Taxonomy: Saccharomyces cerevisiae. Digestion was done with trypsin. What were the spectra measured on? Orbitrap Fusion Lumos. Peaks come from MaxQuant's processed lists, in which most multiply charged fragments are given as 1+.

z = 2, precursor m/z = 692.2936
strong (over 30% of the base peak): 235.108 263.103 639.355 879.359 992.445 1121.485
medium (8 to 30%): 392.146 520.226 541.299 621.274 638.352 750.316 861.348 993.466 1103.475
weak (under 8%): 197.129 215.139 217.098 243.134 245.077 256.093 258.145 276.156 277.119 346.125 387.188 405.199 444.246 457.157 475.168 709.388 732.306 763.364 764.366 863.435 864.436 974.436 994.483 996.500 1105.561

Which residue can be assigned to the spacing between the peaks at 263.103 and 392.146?
The difference is 129.043, which corresponds to glutamate (E), residue mass 129.043.

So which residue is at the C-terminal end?
K, that is, lysine.

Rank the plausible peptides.
DFELEETDEEK (99%)

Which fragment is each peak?
276.156 y2; 405.199 y3; 520.226 y4; 621.274 y5; 750.316 y6; 879.359 y7; 992.445 y8; 1121.485 y9; 263.103 b2; 392.146 b3; 258.145 y2-H2O; 387.188 y3-H2O; 732.306 y6-H2O; 861.348 y7-H2O; 974.436 y8-H2O; 1103.475 y9-H2O; 235.108 a2; 215.139 EL-CO internal; 243.134 EL internal; 245.077 DE internal; 277.119 FE internal; 346.125 ETD internal; 475.168 EETD internal

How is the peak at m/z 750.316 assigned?
The ion observed at m/z 750.316 is y6. It represents the last 6 residues (ETDEEK), charge 1+.

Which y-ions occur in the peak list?
y2, y3, y4, y5, y6, y7, y8 and y9.